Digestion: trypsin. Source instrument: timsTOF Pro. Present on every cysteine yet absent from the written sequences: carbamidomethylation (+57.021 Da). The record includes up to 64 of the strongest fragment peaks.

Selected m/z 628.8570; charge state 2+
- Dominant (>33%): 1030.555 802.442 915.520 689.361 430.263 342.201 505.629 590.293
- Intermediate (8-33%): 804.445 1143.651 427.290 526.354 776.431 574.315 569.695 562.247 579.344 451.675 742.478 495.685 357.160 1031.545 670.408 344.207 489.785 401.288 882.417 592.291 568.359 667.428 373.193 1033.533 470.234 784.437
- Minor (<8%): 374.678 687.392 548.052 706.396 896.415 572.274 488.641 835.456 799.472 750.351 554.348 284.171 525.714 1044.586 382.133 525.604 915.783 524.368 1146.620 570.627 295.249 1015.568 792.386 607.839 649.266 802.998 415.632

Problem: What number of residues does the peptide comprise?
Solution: The peptide is 11 residues long.

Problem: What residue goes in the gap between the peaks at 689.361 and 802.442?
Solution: Subtraction gives 113.081, which matches the residue mass of leucine or isoleucine (L/I) (113.084).

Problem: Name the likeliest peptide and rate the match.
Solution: LLDILVCPVSK - 90%

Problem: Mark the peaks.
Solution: b3 342.201; VCP internal 357.160; y4 430.263; b5 568.359; y5-H2O 572.274; y5 590.293; b6 667.428; y6 689.361; y7-H2O 784.437; y7 802.442; y8 915.520; y9 1030.555; y10 1143.651

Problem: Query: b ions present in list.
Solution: b3, b5 and b6.

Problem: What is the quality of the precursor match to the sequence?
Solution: The error is -17.1 ppm, given a calculated m/z of 628.8678.

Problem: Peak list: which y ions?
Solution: y4, y5, y6, y7, y8, y9 and y10.